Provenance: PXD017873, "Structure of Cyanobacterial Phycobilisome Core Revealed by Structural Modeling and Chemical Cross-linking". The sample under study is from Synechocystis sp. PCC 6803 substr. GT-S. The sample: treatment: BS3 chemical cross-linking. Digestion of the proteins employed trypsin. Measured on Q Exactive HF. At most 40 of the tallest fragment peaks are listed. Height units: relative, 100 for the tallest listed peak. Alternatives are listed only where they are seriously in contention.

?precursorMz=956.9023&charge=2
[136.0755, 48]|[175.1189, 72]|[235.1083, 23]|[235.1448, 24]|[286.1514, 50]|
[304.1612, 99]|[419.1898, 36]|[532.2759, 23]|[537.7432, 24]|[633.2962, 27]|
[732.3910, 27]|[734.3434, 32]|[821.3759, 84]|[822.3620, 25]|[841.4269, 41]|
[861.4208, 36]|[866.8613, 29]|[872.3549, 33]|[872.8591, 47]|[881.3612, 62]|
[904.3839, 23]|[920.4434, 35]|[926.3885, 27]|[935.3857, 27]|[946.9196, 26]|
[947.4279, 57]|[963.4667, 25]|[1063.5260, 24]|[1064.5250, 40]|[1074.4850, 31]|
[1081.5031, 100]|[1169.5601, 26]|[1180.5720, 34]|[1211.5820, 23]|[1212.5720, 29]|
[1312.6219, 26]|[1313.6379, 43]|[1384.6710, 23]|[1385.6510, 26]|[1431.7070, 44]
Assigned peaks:
ion	m/z
y1+	175.1189
y2+	304.1612
y3+	419.1898
y4+	532.2759
y6+	732.3910
b2+	235.1083
y2-H2O+	286.1514
y16-NH3++	866.8613
immonium Y	136.0755
Top candidate: YATYAMLAGDASILDER with an iron(III) ion in place of three protons (+52.911 Da) (unlocalised) (prob. 40%)
Measured neutral mass: 1911.790 Da